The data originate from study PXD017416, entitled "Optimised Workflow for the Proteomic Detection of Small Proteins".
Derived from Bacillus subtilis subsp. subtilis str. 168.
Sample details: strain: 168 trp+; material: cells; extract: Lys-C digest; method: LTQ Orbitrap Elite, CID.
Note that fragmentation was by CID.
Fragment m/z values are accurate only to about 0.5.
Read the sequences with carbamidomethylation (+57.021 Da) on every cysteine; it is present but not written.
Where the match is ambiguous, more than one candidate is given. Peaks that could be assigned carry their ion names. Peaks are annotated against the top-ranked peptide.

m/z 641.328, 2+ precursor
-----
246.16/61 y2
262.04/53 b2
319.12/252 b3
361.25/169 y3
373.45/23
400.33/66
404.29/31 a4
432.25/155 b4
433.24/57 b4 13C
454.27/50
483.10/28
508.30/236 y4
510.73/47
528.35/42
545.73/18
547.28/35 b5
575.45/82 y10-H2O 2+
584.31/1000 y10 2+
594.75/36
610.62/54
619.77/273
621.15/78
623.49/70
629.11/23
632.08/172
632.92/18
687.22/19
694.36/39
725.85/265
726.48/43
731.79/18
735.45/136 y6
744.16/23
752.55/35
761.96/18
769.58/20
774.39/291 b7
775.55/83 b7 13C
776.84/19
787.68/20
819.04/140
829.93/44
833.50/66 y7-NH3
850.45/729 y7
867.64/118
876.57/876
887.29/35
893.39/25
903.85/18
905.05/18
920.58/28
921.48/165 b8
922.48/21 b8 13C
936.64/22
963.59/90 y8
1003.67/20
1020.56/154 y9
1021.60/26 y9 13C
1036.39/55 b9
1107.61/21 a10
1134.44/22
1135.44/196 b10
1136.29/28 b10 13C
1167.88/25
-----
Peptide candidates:
  [Carbamyl]-AFGIDNLFDVK (0.90)
Modifications: carbamylation on the N-terminus | Elemental formula: C59H88N14O18 | Monoisotopic mass: 1280.6401 Da | Matched intensity: 59% | Cleavages seen: 9 of 10 | Order taken from the database: N6-L7